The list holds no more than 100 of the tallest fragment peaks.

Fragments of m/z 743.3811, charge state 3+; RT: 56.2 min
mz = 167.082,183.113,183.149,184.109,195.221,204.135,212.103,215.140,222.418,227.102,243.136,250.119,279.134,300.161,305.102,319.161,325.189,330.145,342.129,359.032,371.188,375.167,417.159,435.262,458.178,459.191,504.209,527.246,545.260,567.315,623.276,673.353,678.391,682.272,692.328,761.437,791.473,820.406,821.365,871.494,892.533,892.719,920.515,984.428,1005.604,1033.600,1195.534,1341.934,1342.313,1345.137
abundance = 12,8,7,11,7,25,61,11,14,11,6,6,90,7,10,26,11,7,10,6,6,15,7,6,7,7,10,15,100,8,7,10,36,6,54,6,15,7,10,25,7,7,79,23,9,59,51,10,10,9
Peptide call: KGPAPLNLEIPNYEFPEDGK (prob. 0.99)
PTMs: none; Source protein: Cytochrome b-c1 complex subunit Rieske, mitochondrial (SMACR_04732, A0A8S8ZFT7); Residues: 289-308; Species: Sordaria macrospora; Neutral mass: 2227.121 Da
Labelled peaks:
ion	m/z
y2	204.135
y3	319.161
y5	545.260
y6	692.328
y7	821.365
y8	984.428
y10	1195.534
b7	678.391
b8	791.473
b9	920.515
b10	1033.600
y5-H2O	527.246
a10	1005.604
int PN-CO	184.109
int PN	212.103
int PE	227.102
int PLN	325.189
int PED	342.129
int PNY	375.167
int PNYE	504.209
int PLNLE	567.315

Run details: Sample: Sordaria macrospora. Experimental condition: genotype: wild type; medium: SWG medium. The protease here was trypsin. Mass spectrometer: Q Exactive HF. Fragmentation method: HCD.